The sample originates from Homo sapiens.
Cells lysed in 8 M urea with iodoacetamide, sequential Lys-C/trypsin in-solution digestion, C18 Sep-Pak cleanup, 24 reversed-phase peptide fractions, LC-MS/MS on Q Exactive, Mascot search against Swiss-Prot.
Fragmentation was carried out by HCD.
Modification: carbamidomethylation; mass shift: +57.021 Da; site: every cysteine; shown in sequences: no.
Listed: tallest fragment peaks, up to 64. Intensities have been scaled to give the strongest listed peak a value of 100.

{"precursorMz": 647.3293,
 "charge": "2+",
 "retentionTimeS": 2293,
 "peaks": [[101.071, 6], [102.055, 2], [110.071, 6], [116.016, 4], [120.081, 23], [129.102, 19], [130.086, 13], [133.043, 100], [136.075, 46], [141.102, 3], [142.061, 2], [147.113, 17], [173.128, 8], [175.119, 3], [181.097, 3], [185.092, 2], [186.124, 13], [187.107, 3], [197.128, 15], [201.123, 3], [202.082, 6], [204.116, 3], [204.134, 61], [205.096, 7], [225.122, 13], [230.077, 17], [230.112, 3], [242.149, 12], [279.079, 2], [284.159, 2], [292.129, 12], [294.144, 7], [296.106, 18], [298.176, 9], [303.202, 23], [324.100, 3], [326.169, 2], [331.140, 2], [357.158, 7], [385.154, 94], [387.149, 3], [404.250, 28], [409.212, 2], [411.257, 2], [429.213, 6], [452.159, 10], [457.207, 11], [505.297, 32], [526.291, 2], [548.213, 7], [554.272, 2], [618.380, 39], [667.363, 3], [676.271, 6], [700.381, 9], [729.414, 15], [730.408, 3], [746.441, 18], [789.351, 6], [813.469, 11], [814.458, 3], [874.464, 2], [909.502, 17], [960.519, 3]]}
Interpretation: [Gln->pyro-Glu]-QLCYQLTTVGK [very strong]
PTMs: cyclisation to pyroglutamate on the N-terminus
Theoretical neutral mass: 1292.6435 Da
Cleavages seen: 9 of 10
From protein: Coatomer subunit alpha (COPA, P53621)
Precursor neutral mass: 1292.644 Da
Residues whose order the peaks leave open: Q1-L2
Fragment ions: {"147.113": "y(1)", "204.134": "y(2)", "303.202": "y(3)", "404.250": "y(4)", "505.297": "y(5)", "618.380": "y(6)", "746.441": "y(7)", "909.502": "y(8)", "225.122": "b(2)", "385.154": "b(3)", "548.213": "b(4)", "676.271": "b(5)", "789.351": "b(6)", "129.102": "y(1)-H2O", "130.086": "y(1)-NH3", "186.124": "y(2)-H2O", "187.107": "y(2)-NH3", "729.414": "y(7)-NH3", "197.128": "a(2)", "357.158": "a(3)", "173.128": "TV-CO internal", "201.123": "TV internal", "242.149": "QL internal", "292.129": "YQ internal", "296.106": "CY-CO internal", "324.100": "CY internal", "452.159": "CYQ internal", "101.071": "imm Q", "133.043": "imm C(cam)", "136.075": "imm Y"}